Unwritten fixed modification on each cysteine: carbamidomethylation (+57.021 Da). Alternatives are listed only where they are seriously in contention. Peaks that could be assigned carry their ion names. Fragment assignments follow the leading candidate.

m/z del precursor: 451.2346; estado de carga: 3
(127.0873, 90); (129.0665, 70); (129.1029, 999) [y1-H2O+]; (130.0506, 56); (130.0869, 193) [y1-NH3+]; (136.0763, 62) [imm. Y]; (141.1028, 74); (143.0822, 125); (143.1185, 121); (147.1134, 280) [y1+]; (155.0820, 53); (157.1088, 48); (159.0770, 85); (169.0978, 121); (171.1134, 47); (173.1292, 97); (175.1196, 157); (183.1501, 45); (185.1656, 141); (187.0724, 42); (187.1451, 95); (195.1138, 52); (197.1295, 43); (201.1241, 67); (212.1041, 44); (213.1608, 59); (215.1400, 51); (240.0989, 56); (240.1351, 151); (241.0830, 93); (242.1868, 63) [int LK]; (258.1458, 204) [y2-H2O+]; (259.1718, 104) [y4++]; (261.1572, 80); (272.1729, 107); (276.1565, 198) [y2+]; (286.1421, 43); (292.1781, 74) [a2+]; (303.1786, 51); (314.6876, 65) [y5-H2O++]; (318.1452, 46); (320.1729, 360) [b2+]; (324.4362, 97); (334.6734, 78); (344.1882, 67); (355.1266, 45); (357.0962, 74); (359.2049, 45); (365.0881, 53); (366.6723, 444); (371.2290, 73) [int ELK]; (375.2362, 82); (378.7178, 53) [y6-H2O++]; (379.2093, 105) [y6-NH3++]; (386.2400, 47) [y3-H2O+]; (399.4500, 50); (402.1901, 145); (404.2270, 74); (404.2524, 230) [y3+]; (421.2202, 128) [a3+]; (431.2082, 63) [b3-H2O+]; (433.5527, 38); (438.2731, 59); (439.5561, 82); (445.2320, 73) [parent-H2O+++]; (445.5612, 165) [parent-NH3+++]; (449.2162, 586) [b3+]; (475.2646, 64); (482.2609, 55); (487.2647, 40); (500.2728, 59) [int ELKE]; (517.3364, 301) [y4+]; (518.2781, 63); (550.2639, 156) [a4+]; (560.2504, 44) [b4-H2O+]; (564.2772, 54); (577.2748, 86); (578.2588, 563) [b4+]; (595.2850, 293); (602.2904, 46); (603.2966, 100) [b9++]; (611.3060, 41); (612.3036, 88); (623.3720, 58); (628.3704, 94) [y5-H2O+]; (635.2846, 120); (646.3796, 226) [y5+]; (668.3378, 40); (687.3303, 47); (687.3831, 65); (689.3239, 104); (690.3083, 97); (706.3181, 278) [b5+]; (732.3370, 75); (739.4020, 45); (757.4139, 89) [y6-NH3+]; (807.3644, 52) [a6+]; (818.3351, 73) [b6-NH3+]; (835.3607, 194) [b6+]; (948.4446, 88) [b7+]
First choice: RYEEQELKEK
P(correct): 99%
Mods: none
Elemental formula: C58H94N16O21
Calculated mass: 1350.6779 Da
Matched intensity: 55%
Cleavages seen: 8 of 9
Species: Homo sapiens
Measured neutral mass: 1350.682 Da

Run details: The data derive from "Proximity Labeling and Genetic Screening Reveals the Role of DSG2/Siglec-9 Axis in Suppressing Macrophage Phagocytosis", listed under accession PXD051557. Species: Homo sapiens. A375 cells labeled with Siglec-9-APEX2-Fc or mutant bait (biotin-phenol/H2O2), lysed, biotinylated proteins enriched on streptavidin beads, on-bead trypsin digestion, C18 StageTip desalting; label-free LC-MS/MS on Q Exactive. Recorded for this sample: strain: A375 melanoma cell line; material: cells; extract: streptavidin enrichment of biotinylated proteins. Enzyme used for proteolysis: trypsin. Instrument: Q Exactive, HCD.